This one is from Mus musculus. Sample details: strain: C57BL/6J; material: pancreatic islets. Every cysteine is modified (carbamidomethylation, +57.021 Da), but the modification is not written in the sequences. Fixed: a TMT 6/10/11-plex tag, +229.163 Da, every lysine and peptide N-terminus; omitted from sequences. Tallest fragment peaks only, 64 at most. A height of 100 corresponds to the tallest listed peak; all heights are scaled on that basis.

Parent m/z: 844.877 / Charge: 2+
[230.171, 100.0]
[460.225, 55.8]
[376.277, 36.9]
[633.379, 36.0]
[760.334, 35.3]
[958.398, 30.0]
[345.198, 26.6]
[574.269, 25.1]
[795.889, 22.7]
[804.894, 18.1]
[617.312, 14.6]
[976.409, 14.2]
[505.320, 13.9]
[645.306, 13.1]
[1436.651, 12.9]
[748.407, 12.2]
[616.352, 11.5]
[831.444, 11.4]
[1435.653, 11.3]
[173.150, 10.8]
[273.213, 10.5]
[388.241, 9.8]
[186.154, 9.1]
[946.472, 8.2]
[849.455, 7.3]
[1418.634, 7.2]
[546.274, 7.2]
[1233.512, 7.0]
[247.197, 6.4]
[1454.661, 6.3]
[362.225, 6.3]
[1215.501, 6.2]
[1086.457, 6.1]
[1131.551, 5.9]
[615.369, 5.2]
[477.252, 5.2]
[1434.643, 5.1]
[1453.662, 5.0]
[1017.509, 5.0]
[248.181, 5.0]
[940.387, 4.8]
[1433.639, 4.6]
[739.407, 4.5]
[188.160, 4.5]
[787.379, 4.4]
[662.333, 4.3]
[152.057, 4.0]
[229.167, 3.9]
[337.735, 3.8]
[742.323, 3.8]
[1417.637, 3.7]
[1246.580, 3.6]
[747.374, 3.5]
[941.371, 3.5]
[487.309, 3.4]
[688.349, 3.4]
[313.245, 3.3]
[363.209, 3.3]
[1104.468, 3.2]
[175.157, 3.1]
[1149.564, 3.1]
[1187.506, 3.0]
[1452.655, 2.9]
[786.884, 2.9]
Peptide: DDNADT[+79.9663]DQEK
Assignment confidence: very strong
PTMs: phosphorylation on T6; Molecular formula: C59[13C]8H108N15[15N]2O31P; Backbone bonds with an ion: 9 of 9; Organism: Mus musculus; Precursor neutral mass: 1687.739 Da; Residues whose order the peaks leave open: none
Peak identities:
376.277: y1
505.320: y2
633.379: y3
748.407: y4
345.198: b1
460.225: b2
574.269: b3
645.306: b4
760.334: b5
487.309: y2-18
615.369: y3-18
616.352: y3-17
831.444: y5-98
946.472: y6-98
1017.509: y7-98
1131.551: y8-98
1246.580: y9-98
742.323: b5-18
958.398: b7-98
1086.457: b8-98
1215.501: b9-98
546.274: a3
617.312: a4
795.889: precursor-98^2
230.171: tag ion